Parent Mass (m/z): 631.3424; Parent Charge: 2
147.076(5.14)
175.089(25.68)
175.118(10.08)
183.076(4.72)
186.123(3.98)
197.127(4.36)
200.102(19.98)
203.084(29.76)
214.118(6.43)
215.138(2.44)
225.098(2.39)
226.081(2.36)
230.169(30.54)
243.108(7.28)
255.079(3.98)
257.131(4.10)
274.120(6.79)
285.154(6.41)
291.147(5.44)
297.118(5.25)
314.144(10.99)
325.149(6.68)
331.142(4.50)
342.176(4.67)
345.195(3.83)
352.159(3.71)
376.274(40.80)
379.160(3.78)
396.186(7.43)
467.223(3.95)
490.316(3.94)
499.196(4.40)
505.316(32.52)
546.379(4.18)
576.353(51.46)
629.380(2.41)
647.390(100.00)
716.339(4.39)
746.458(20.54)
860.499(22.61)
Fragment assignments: 175.089 a2; 186.123 internal-NV-CO; 200.102 internal-AQ; 203.084 b2; 214.118 internal-NV; 230.169 intact tag; 243.108 internal-QN; 274.120 b3; 285.154 internal-NVA; 314.144 internal-AQN; 331.142 internal-MAQ; 342.176 internal-QNV; 376.274 y1; 499.196 b5-NH3; 505.316 y2; 576.353 y3; 629.380 y4-H2O; 647.390 y4; 746.458 y5; 860.499 y6
Call: AMAQNVAAEK[+229.1629]
Estimated confidence: 99%
Other possibilities: none close
Modified residues: a TMT 6/10/11-plex tag on K10
Chemical formula: C50[13C]4H93N14[15N]O17S
Monoisotopic mass: 1260.6699 Da
Precursor error: +0.3 ppm
Backbone bonds with an ion: 8 of 9
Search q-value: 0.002
From protein: Outer dynein arm protein 1 (ODA1, A8JF70)
Residues: 286-295
Precursor neutral mass: 1260.670 Da
Stretches of unproven order: A1-M2

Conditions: Organism(s): Chlamydomonas reinhardtii. Sample details: method: TMT 6-plex, Q Exactive Plus. Proteolytic enzyme: trypsin. Fragmentation used: HCD.